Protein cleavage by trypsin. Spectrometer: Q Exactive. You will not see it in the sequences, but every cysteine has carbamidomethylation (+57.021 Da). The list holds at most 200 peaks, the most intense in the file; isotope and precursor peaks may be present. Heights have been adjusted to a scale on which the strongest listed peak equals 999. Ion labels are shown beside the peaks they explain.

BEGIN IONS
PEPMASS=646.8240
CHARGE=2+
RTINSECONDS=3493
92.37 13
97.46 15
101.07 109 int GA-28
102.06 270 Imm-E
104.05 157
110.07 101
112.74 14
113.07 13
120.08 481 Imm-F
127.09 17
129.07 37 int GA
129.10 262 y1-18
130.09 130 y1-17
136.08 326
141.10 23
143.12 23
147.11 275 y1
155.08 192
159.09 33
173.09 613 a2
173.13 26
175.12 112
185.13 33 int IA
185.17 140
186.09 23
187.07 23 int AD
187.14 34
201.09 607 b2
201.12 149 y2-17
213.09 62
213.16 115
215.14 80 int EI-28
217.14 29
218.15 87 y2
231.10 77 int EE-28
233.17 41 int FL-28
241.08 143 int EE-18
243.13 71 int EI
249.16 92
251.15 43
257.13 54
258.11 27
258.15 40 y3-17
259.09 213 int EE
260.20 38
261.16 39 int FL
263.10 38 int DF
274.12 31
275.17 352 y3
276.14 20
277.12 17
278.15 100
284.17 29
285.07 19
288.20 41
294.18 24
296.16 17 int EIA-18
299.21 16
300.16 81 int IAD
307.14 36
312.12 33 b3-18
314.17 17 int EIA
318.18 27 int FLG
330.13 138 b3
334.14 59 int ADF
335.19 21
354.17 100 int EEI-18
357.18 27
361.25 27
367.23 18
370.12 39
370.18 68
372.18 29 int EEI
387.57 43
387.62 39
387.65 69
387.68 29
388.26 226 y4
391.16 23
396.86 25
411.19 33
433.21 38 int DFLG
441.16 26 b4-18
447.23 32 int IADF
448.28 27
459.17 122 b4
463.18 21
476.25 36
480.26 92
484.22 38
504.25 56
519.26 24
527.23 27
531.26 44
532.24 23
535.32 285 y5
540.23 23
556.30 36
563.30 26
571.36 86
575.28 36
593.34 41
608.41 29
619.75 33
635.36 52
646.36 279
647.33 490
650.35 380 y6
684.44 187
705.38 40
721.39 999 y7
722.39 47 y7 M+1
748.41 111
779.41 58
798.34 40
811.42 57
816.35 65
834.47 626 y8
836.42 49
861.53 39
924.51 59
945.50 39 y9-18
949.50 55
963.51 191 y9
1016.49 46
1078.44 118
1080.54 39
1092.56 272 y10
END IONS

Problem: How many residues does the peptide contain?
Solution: 12 amino acid residues.

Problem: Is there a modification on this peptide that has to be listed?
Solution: None to report.

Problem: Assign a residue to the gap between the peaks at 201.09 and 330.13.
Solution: The two peaks differ by 129.04; this matches glutamate (E), residue mass 129.04.

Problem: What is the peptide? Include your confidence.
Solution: {"AEEEIADFLGAK": "99%"}

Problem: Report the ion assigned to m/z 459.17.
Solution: m/z 459.17 is identified as b4, representing the first 4 residues (AEEE), charge 1+.

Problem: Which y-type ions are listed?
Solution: y1, y2, y3, y4, y5, y6, y7, y8, y9 and y10.

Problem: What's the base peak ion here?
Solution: m/z 721.39 is y7: the last 7 residues (ADFLGAK), charge 1+.

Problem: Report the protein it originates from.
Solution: HD domain-containing protein (FUT82_15730, A0A0B7H226, Treponema phagedenis), residues 331 to 342.